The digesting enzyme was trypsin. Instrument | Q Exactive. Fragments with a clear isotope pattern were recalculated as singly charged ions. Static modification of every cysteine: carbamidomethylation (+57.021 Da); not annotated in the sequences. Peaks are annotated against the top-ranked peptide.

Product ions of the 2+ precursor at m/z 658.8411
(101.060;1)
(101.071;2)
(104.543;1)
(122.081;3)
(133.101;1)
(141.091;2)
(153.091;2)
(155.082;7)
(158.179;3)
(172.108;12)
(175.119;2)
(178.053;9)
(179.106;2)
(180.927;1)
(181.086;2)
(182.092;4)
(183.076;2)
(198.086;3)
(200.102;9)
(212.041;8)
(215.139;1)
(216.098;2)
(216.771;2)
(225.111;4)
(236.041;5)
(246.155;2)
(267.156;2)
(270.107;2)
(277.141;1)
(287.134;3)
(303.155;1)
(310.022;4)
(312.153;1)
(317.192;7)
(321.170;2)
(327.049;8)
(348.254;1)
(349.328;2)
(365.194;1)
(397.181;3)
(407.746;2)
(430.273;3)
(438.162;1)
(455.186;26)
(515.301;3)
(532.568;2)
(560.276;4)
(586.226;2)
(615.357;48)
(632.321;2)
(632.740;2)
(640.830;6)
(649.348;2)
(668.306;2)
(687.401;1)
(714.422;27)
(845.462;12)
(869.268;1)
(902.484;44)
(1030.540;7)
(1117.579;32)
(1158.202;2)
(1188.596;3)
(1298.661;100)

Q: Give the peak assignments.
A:
y(6) 615.357
y(9) 902.484
y(11) 1117.579
y(7) 714.422
b(5)-NH3 455.186
a(2) 172.108
y(8) 845.462
b(2) 200.102
y(3) 317.192
y(10) 1030.540
b(2)-H2O 182.092
b(4)-H2O 397.181
y(4) 430.273
int. SQ-H2O 198.086
b(3) 287.134
y(2) 246.155
b(2)-NH3 183.076
a(1) 101.071
b(3)-NH3 270.107
y(1) 175.119
b(6)-NH3 586.226
int. SQ 216.098

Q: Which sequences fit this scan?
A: QASQGMVGQLAAR
Assignment confidence: 99%

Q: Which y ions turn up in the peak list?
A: y1, y2, y3, y4, y6, y7, y8, y9, y10 and y11.